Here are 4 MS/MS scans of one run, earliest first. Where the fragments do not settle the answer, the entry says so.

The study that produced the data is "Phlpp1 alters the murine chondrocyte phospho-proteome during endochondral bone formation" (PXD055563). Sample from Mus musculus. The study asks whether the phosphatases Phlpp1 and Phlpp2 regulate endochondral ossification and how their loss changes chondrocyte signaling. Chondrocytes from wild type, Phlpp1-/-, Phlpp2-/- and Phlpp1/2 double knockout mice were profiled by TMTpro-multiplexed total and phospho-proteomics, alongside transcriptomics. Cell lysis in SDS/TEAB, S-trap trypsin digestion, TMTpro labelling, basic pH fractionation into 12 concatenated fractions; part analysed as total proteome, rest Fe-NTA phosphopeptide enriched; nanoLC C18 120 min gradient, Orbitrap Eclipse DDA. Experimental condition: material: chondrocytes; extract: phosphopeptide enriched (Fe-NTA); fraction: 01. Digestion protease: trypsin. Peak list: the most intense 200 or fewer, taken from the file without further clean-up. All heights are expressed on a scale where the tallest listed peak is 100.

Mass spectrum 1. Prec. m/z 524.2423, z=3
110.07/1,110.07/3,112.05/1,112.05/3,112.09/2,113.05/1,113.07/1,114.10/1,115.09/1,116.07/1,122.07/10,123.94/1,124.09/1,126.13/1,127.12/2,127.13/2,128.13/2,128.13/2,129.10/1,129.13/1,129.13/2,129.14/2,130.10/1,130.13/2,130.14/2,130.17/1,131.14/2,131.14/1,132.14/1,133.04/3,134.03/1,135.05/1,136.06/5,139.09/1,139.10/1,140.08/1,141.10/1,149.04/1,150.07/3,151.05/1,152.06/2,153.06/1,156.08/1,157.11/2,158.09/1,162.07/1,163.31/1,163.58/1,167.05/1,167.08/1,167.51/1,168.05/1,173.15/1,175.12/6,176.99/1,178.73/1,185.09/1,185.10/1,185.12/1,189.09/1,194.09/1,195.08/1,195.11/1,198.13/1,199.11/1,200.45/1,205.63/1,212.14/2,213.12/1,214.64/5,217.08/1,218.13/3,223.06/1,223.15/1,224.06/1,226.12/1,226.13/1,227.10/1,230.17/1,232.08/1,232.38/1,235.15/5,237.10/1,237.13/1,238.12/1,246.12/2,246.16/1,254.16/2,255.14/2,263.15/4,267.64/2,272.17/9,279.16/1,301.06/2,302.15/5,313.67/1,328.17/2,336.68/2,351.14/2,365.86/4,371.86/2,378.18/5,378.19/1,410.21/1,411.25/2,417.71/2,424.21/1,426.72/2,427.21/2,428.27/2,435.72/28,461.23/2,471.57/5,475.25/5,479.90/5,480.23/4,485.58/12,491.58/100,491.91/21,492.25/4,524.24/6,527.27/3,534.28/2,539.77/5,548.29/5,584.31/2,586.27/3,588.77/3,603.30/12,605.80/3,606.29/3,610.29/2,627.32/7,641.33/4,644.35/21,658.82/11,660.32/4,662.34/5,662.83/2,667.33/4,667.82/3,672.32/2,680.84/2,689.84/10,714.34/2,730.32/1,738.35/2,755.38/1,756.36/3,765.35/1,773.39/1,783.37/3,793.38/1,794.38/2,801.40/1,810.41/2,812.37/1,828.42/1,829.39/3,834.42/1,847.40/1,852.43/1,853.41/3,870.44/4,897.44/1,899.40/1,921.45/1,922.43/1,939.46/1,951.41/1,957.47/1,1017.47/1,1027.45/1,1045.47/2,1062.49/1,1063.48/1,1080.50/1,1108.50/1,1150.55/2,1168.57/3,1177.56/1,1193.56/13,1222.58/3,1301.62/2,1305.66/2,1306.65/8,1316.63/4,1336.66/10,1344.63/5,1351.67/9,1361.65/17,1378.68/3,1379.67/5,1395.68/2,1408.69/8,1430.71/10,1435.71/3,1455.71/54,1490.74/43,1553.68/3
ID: (tmtpro)-C(cam)SS(ph)AHRSEPR
Assignment confidence: low, 60%
Lower-ranked matches: (tmtpro)-C(cam)S(ph)SAHRSEPR - very low, 35%; (tmtpro)-C(cam)SSAHRS(ph)EPR - very low, 5%
Protein: tRNA methyltransferase 13 (Trmt13, A0A0G2JDL0)
Protein's organism: Mus musculus
Assigned peaks (best match): 175.12 is y1, 272.17 is y2, 644.35 is y5, 852.43 is y7, 426.72 is y7^2+, 157.11 is y1-H2O, 158.09 is y1-NH3, 254.16 is y2-H2O, 255.14 is y2-NH3, 627.32 is y5-NH3, 313.67 is y5-H2O^2+, 834.42 is y7-H2O, 417.71 is y7-H2O^2+, 921.45 is y8-H3PO4, 461.23 is y8-H3PO4^2+, 829.39 is b5-H3PO4, 491.58 is prec-H3PO4^3+, 524.24 is prec^3+, 110.07 is H immonium, 112.09 is R-NH3 immonium, 126.13 is reporter, 127.12 is reporter, 127.13 is reporter, 128.13 is reporter, 128.13 is reporter, 129.13 is reporter, 129.13 is reporter, 129.14 is reporter, 130.13 is reporter, 130.14 is reporter, 131.14 is reporter, 131.14 is reporter, 132.14 is reporter, 491.91 is prec-H3PO4^3+ isotope, 492.25 is prec-H3PO4^3+ 2nd isotope

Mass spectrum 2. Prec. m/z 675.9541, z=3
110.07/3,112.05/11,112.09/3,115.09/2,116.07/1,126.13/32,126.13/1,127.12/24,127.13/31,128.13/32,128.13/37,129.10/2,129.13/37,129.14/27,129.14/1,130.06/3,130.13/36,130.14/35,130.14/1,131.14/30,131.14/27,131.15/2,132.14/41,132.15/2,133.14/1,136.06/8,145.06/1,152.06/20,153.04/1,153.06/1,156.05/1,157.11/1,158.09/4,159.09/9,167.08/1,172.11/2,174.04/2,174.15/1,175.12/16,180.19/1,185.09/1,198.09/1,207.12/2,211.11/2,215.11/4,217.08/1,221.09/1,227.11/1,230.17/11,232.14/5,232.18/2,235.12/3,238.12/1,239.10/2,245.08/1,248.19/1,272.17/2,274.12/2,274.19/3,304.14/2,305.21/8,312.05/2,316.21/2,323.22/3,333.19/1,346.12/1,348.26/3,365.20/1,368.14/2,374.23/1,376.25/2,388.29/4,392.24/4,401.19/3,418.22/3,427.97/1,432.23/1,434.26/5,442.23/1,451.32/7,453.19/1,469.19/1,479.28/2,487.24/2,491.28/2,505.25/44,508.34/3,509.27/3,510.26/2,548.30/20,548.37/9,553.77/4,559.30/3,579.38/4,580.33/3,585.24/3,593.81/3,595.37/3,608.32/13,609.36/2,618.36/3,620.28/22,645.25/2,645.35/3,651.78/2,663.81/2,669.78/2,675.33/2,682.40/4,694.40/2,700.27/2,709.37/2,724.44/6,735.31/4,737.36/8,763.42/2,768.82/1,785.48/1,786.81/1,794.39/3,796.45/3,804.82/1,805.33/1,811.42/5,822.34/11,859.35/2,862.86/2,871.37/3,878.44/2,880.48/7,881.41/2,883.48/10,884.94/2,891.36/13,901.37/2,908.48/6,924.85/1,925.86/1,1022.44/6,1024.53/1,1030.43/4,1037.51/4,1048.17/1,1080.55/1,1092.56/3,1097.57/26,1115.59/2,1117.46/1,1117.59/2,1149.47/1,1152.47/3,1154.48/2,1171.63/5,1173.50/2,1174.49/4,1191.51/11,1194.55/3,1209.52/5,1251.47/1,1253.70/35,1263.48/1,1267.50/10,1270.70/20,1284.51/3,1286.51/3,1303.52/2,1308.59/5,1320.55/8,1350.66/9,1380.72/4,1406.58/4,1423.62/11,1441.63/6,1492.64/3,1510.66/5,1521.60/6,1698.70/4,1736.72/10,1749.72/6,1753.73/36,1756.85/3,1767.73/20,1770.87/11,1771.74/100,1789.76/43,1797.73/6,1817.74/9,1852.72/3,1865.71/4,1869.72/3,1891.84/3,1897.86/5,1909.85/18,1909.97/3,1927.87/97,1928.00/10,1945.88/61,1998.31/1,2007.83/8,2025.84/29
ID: (tmtpro)-SSEEGSRS(ph)SDDSWGR
Assignment confidence: fairly high, 95%
Calculated monoisotopic mass: 2024.8397 Da
Protein: Rab11 family-interacting protein 5 (Rab11fip5, Q8R361)
Protein's organism: Mus musculus
Assigned peaks: 175.12 is y1, 232.14 is y2, 418.22 is y3, 505.25 is y4, 620.28 is y5, 735.31 is y6, 822.34 is y7, 645.25 is y11^2+, 392.24 is b1, 479.28 is b2, 608.32 is b3, 737.36 is b4, 794.39 is b5, 881.41 is b6, 1037.51 is b7, 1406.58 is b10, 1521.60 is b11, 804.82 is b12^2+, 157.11 is y1-H2O, 158.09 is y1-NH3, 215.11 is y2-NH3, 401.19 is y3-NH3, 487.24 is y4-H2O, 891.36 is y8-H3PO4, 1191.51 is y11-H3PO4, 1320.55 is y12-H3PO4, 768.82 is y14-H3PO4^2+, 510.26 is b7-H2O^2+, 553.77 is b8-H3PO4^2+, 1308.59 is b10-H3PO4, 1423.62 is b11-H3PO4, 1510.66 is b12-H3PO4, 580.33 is a3, 709.37 is a4, 2025.84 is prec, 346.12 is int. SEE, 112.09 is R-NH3 immonium, 159.09 is W immonium, 305.21 is whole tag, 126.13 is reporter, 126.13 is reporter, 127.12 is reporter, 127.13 is reporter, 128.13 is reporter, 128.13 is reporter, 129.13 is reporter, 129.14 is reporter, 129.14 is reporter, 130.13 is reporter, 130.14 is reporter, 130.14 is reporter, 131.14 is reporter, 131.14 is reporter, 131.15 is reporter, 132.14 is reporter, 132.15 is reporter, 133.14 is reporter

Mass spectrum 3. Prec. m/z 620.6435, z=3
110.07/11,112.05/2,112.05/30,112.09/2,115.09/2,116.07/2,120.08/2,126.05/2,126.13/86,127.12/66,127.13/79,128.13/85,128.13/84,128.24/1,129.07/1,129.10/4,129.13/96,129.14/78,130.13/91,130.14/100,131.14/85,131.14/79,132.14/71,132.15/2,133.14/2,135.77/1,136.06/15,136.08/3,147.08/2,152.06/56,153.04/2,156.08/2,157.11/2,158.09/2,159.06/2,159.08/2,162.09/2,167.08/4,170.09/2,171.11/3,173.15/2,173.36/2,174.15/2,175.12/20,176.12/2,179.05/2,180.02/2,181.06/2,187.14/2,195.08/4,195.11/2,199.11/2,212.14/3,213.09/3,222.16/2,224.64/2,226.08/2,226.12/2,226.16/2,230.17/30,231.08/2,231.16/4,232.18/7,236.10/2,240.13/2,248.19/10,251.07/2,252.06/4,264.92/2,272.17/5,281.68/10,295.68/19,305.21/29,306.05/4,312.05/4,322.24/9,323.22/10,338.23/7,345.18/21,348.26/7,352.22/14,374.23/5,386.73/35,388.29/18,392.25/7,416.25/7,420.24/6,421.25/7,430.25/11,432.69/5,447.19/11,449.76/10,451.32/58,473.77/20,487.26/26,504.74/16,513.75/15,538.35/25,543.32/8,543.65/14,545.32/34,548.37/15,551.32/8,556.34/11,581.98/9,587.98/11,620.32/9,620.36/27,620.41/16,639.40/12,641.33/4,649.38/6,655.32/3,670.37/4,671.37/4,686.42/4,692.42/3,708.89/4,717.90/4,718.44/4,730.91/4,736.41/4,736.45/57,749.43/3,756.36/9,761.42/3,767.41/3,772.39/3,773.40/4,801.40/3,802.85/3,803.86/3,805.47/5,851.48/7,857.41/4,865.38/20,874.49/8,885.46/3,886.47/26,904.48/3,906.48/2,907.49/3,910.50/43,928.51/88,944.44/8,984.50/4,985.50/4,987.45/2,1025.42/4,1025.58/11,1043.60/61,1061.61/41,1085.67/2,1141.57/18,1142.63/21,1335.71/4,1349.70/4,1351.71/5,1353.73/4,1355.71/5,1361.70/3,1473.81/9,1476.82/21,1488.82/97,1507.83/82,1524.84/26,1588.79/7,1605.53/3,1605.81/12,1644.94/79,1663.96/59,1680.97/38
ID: (tmtpro)-REIS(ph)SS(ph)PTSK(tmtpro)
Assignment confidence: fairly high, 95%
Calculated monoisotopic mass: 1858.9088 Da
Protein: Serine/arginine repetitive matrix protein 2 (Srrm2, Q8BTI8)
Protein's organism: Mus musculus
Assigned peaks: 451.32 is y1, 226.16 is y1^2+, 538.35 is y2, 639.40 is y3, 736.45 is y4, 231.16 is b1^2+, 295.68 is b2^2+, 352.22 is b3^2+, 718.44 is y4-H2O, 805.47 is y5-H3PO4, 686.42 is b3-NH3, 386.73 is b4-H3PO4^2+, 430.25 is b5-H3PO4^2+, 513.75 is b6-H3PO4^2+, 587.98 is prec-H3PO4^3+, 112.09 is R-NH3 immonium, 305.21 is whole tag, 126.13 is reporter, 127.12 is reporter, 127.13 is reporter, 128.13 is reporter, 128.13 is reporter, 129.13 is reporter, 129.14 is reporter, 130.13 is reporter, 130.14 is reporter, 131.14 is reporter, 131.14 is reporter, 132.14 is reporter, 132.15 is reporter, 133.14 is reporter

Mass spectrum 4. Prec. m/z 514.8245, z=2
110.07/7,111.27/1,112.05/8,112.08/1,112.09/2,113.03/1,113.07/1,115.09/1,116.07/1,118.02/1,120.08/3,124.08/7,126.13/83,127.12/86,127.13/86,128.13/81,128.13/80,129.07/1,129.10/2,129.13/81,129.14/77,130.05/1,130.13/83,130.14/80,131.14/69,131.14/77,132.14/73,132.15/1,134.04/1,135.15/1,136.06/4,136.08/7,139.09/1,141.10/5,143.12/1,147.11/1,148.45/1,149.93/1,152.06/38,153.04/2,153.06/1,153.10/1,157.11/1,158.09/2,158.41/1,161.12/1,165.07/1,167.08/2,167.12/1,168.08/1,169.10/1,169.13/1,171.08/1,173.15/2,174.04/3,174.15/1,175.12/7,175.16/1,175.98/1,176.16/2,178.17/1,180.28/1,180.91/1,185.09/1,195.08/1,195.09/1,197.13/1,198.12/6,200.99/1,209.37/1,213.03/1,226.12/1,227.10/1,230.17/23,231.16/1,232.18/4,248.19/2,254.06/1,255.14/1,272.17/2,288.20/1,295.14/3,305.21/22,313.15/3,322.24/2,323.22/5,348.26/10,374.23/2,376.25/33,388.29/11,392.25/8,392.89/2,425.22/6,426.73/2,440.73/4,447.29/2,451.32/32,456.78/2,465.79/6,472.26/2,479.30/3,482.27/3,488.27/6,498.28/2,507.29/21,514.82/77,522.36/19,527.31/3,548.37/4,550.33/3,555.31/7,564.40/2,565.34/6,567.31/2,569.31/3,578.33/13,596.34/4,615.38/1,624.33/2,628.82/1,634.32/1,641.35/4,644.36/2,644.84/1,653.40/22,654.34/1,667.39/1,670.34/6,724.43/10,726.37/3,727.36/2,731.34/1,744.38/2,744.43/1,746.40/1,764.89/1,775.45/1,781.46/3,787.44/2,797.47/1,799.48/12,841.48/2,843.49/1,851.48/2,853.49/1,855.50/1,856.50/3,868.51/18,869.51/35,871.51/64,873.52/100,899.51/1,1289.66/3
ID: (tmtpro)-ALHSALL
Assignment confidence: very low, 25%
Lower-ranked matches: (tmtpro)-ALHSALI - very low, 25%
Assigned peaks (best match): 653.40 is y6, 376.25 is b1, 348.26 is a1, 514.82 is prec^2+, 110.07 is H immonium, 305.21 is whole tag, 126.13 is reporter, 127.12 is reporter, 127.13 is reporter, 128.13 is reporter, 128.13 is reporter, 129.13 is reporter, 129.14 is reporter, 130.13 is reporter, 130.14 is reporter, 131.14 is reporter, 131.14 is reporter, 132.14 is reporter, 132.15 is reporter, 135.15 is reporter